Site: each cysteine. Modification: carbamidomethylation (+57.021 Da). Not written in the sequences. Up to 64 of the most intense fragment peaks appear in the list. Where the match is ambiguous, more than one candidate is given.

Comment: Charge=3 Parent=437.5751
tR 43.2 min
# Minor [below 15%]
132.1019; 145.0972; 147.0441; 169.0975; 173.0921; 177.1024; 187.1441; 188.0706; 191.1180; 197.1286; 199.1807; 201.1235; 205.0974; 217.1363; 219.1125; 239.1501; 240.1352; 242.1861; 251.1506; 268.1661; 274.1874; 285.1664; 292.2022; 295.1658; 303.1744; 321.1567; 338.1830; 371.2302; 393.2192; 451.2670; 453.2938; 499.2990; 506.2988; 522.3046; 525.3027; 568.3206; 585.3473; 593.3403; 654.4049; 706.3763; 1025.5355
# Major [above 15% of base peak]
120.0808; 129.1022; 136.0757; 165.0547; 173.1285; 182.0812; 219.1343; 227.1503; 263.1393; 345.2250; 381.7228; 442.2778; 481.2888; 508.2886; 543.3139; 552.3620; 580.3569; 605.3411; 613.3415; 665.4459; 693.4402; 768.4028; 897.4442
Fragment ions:
- 182.0812: y1
- 338.1830: y2
- 508.2886: y4
- 605.3411: y5
- 303.1744: y5^2+
- 768.4028: y6
- 897.4442: y7
- 1025.5355: y8
- 173.0921: b2
- 543.3139: b5
- 706.3763: b6
- 321.1567: y2-NH3
- 268.1661: b3-H2O
- 525.3027: b5-H2O
- 145.0972: a2
- 371.2302: int. LKE
- 136.0757: immonium Y
Interpretation: ATLKEYPAVRY
Estimated confidence: 99%
PTMs: none
Calculated mass: 1309.7030 Da
Share of listed intensity explained: 33%
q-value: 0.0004
Protein match: Syntaxin-binding protein 1 (STXBP1, P61764)
Position in protein: 181-191
Neutral mass: 1309.703 Da

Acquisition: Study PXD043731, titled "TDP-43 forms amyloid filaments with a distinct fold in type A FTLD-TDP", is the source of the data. Taxon: Homo sapiens. The sample was digested using chymotrypsin. Instrument used: Orbitrap Eclipse. Fragmentation used: HCD.